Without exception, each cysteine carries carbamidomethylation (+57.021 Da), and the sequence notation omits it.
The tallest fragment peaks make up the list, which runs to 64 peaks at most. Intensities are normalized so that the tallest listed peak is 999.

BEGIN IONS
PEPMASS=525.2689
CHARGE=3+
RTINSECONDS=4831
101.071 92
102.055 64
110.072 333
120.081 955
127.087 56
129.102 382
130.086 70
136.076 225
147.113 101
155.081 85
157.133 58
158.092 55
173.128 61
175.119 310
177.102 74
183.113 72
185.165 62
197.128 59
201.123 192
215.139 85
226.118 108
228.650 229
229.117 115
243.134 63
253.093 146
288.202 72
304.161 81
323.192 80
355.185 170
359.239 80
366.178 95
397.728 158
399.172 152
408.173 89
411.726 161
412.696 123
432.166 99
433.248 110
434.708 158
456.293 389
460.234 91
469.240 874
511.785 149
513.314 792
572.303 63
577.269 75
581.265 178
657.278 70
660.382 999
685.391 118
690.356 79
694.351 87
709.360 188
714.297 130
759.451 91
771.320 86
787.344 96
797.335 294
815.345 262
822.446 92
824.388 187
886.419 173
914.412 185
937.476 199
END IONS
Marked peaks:
ion	m/z
imm. F	120.081
int(PG-CO)	127.087
int(PG)	155.081
y1-NH3+	158.092
int(TV-CO)	173.128
y1+	175.119
int(TV-H2O)	183.113
int(TV)	201.123
int(PGA)	226.118
y4++	228.650
y2+	288.202
y3+	359.239
b8-H2O++	399.172
b8++	408.173
b3+	432.166
y4+	456.293
y5+	513.314
b6+	657.278
y6+	660.382
b7+	714.297
y7+	759.451
b8-H2O+	797.335
b8+	815.345
a9+	886.419
b9+	914.412
Ranked matches:
* DCRPGAGTVFGPALR: very high, 99%
Modified residues: only the fixed ones; Calculated monoisotopic mass: 1572.7831 Da; Precursor mass error: +1.1 ppm; Source protein: Steryl-sulfatase (Sts, P50427); Protein's organism: Mus musculus; Measured neutral mass: 1572.785 Da

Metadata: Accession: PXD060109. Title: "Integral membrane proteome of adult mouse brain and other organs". The sample is from Mus musculus. Sample details: genotype: wild type; material: lung; extract: integral membrane fraction (carbonate-extracted); time: adult. Proteins were proteolysed with trypsin.